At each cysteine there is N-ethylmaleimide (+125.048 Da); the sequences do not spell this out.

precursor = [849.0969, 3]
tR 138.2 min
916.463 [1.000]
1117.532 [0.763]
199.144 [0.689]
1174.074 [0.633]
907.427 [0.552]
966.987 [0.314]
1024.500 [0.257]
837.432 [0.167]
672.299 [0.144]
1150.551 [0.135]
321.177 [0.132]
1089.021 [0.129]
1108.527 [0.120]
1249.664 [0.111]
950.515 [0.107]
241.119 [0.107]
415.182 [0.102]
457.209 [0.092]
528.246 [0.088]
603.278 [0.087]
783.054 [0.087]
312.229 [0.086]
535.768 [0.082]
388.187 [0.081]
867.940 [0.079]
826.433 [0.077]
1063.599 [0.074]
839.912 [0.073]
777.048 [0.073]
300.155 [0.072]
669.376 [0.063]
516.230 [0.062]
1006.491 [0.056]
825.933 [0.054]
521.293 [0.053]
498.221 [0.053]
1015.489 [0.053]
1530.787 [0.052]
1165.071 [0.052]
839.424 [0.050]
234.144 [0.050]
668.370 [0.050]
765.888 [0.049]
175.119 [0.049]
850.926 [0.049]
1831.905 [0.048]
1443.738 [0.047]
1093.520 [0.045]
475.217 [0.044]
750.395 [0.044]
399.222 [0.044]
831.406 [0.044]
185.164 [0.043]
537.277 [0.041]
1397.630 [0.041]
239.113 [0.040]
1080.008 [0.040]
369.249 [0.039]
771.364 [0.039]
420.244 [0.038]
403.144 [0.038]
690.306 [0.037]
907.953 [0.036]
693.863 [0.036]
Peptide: VVLGEDTPGFSGHGEIISTQTVSSK
How sure: 0.99
Elemental formula: C110H177N29O40
Error: -0.7 ppm
Matched intensity: 70%
Bond coverage: 20 of 24
Measured neutral mass: 2544.269 Da
Annotated peaks: b2 = 199.144, y2 = 234.144, internal-LGE = 300.155, b3 = 312.229, y3 = 321.177, b4 = 369.249, internal-VLGE = 399.222, internal-GEDT = 403.144, internal-LGED = 415.182, y4 = 420.244, y5 = 521.293, y13++ = 693.863, y7 = 750.395, y15++ = 765.888, y23+++ = 783.054, y8 = 837.432, y16++ = 839.424, y17++ = 867.940, y18-NH3++ = 907.953, y18++ = 916.463, y9 = 950.515, y19++ = 966.987, y20-H2O++ = 1015.489, y20++ = 1024.500, y10 = 1063.599, y21-H2O++ = 1080.008, y21++ = 1089.021, y22-H2O++ = 1108.527, y22++ = 1117.532, y23-H2O++ = 1165.071, y23++ = 1174.074, y12 = 1249.664, y14 = 1443.738, y15 = 1530.787, y18 = 1831.905

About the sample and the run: Sample from Drosophila melanogaster. Recorded for this sample: strain: S2R+; material: cells; genotype: control knockdown (lacZ dsRNA). Proteolysis: trypsin. Acquisition details: instrument Q Exactive Plus, fragmentation HCD.